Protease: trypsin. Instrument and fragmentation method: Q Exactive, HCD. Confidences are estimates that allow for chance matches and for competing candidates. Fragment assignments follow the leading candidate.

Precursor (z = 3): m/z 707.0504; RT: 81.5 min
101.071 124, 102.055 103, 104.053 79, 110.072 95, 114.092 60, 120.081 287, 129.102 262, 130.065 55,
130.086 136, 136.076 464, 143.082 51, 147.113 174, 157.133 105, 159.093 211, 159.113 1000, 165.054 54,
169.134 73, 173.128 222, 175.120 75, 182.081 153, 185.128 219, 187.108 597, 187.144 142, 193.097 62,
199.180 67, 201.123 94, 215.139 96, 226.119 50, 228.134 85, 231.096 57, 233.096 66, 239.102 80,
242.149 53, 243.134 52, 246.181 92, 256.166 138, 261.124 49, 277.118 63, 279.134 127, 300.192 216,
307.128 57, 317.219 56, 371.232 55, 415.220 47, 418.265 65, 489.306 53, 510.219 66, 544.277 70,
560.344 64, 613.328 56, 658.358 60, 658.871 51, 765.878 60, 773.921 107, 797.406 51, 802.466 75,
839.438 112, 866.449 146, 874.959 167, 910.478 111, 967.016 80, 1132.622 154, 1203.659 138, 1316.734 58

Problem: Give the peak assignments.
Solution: 147.113 (y1), 246.181 (y2), 317.219 (y3), 159.113 (y3²⁺), 418.265 (y4), 489.306 (y5), 560.344 (y6), 802.466 (y8), 1132.622 (y11), 1203.659 (y12), 1316.734 (y13), 658.871 (y13²⁺), 773.921 (y15²⁺), 839.438 (y16²⁺), 874.959 (y17²⁺), 910.478 (y18²⁺), 967.016 (y19²⁺), 187.108 (b2), 300.192 (b3), 371.232 (b4), 129.102 (y1-H2O), 130.086 (y1-NH3), 201.123 (y4-NH3²⁺), 866.449 (y17-NH3²⁺), 143.082 (internal AA), 157.133 (internal LA-CO), 185.128 (internal LA), 215.139 (internal EL-CO), 231.096 (internal TE), 233.096 (internal MT), 243.134 (internal EL), 256.166 (internal LAA), 415.220 (internal TELA), 102.055 (imm(E)), 104.053 (imm(M))

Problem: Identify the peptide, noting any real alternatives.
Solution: SVLAAMTELASDKLEAATAVK
Assignment confidence: very high, 99%

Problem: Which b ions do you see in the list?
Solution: b2, b3 and b4.

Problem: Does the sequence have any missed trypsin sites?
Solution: The missed-cleavage count is 1, with no cut after K13.

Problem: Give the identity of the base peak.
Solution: m/z 159.113 is labelled y3²⁺, which refers to the last 3 residues (AVK), charge 2+.

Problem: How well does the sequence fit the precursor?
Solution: The theoretical value, m/z 707.0487, yields a relative error of +2.4 ppm.